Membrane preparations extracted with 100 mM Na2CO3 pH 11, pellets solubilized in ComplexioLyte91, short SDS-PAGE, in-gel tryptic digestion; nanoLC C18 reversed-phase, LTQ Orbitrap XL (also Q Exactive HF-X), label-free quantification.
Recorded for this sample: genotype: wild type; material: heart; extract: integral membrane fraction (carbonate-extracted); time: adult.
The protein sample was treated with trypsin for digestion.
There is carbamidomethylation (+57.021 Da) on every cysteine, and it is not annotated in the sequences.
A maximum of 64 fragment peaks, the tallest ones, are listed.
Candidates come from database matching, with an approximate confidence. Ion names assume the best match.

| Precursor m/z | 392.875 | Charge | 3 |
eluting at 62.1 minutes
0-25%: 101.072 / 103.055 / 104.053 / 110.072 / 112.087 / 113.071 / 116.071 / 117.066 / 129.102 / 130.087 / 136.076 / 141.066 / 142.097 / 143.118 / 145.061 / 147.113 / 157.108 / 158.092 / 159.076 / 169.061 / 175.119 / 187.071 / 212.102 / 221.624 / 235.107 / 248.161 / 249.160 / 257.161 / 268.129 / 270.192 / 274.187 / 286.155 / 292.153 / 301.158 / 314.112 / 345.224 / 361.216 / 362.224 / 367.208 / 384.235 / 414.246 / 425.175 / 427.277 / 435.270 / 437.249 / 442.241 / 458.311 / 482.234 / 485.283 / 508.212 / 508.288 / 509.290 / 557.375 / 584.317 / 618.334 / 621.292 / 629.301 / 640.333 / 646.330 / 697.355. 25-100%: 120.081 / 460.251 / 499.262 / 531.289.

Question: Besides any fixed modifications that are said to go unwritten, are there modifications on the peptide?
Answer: Yes. Modification list: formylation on S7.

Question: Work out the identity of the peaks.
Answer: imm(R-NH3) = 112.087, imm(F) = 120.081, y1-H2O = 157.108, y1-NH3 = 158.092, internal-AS[Formyl]-CO = 159.076, internal-AS[Formyl]-H2O = 169.061, y1 = 175.119, internal-AS[Formyl] = 187.071, y4-H2O²⁺ = 221.624, y2-NH3 = 257.161, b2 = 270.192, y2 = 274.187, y3 = 345.224, b3-NH3 = 367.208, b3 = 384.235, y4-H2O = 442.241, y4 = 460.251, b4-NH3 = 482.234, b4 = 499.262, y5 = 531.289, a5 = 618.334, b5-NH3 = 629.301, b5 = 646.330

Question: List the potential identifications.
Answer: RLNDFAS[Formyl]AVR
Match confidence: 90%
Close rivals: none found

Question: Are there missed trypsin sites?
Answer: Yes, 1; the enzyme did not cut after R1.

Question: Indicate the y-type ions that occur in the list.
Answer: y1, y2, y3, y4 and y5.